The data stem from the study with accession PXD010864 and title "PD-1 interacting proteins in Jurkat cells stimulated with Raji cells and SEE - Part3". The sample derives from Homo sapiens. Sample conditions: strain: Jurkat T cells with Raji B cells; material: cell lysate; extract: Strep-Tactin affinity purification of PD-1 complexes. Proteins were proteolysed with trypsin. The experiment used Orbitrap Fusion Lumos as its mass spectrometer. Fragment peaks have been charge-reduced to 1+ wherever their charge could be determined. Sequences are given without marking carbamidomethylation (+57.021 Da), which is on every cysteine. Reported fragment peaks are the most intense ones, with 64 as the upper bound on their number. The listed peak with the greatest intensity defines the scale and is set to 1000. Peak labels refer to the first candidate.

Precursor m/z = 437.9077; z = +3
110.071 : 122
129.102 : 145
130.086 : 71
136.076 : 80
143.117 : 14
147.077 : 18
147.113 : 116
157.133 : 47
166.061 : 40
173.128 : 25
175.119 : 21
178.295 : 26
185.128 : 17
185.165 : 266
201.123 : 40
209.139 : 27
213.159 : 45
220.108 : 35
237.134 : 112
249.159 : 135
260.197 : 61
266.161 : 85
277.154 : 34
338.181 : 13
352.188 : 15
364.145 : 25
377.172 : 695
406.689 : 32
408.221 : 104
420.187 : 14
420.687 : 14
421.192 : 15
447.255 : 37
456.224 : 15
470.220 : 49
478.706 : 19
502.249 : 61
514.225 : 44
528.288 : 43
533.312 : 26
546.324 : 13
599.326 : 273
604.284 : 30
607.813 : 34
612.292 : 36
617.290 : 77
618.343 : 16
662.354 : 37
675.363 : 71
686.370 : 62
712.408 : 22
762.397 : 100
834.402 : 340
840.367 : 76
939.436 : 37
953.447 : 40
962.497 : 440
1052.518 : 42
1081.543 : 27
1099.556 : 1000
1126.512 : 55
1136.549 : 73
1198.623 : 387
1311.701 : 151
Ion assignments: 147.113 y1 | 260.197 y2 | 533.312 y4 | 662.354 y5 | 834.402 y7 | 962.497 y8 | 1099.556 y9 | 1198.623 y10 | 213.159 b2 | 939.436 b8 | 470.220 b8^2 | 1052.518 b9 | 129.102 y1-H2O | 130.086 y1-NH3 | 1081.543 y9-H2O | 185.165 a2 | 1311.701 prec | 209.139 internal-VH-CO | 237.134 internal-VH | 266.161 internal-HK | 110.071 immonium H
Top hit: IVHKGDECILK
Certainty: very strong, 99%
Modified residues: only the fixed ones
Theoretical neutral mass: 1310.7017 Da
Precursor neutral mass: 1310.701 Da